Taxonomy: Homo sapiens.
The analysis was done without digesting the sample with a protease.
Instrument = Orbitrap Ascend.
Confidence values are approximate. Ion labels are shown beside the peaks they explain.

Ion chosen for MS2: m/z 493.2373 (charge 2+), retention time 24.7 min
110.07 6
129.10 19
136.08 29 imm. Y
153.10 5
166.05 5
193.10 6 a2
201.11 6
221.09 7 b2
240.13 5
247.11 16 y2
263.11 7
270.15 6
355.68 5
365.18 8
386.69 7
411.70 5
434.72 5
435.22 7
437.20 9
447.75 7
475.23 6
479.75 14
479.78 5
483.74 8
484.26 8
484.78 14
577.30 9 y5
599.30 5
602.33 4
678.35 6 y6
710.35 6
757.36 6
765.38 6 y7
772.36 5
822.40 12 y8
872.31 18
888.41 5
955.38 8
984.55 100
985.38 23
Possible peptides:
  YGSTTTKPM	99%
Formula: C42H68N10O15S
Intensity explained: 21%
Bond coverage: 5 of 8
Protein: Sec1 family domain-containing protein 1 (SCFD1, Q8WVM8)
Residues: 509-517
Protein's organism: Homo sapiens